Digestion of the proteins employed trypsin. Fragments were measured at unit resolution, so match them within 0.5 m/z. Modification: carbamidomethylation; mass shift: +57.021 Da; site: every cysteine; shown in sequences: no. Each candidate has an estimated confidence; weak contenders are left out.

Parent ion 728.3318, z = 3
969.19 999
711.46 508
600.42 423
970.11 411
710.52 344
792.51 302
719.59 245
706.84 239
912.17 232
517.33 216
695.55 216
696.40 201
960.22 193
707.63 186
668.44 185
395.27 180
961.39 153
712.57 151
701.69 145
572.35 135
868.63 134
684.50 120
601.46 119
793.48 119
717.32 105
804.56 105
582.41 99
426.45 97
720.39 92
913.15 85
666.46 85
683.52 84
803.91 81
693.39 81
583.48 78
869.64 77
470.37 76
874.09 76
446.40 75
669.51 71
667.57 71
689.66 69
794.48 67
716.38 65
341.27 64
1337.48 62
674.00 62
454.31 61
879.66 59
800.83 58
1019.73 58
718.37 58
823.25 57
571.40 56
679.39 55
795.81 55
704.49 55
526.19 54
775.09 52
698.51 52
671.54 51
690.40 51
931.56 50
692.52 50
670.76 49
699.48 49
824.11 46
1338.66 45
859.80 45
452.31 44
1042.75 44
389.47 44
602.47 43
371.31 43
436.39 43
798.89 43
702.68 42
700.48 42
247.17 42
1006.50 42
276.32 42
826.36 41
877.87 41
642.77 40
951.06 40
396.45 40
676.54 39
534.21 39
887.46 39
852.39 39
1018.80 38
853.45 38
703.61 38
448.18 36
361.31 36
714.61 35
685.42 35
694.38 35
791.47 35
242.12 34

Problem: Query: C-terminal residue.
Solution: K, lysine.

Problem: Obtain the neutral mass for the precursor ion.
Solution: By the relation M = (m/z − 1.00728) × 3, M is 2181.974 Da.

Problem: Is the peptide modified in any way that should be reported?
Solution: Yes, it has oxidation on M2.

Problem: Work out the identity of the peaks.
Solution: 600.42: y5; 931.56: y8 +SED; 710.52: y12^2+; 517.33: y13^3+ +E; 803.91: y14^2+ +G; 868.63: y15^2+ +E; 912.17: y16^2+ +S; 969.19: y17^2+ +N; 695.55: y18^3+ +M[Oxidation]; 247.17: b2 +VM[Oxidation]; 448.18: b4 +NS; 792.51: b14^2+; 582.41: y5-18; 601.46: y5 M+1

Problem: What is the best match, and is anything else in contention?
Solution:
- VM[Oxidation]NSEGEMTEKSEDPKIDK (99%)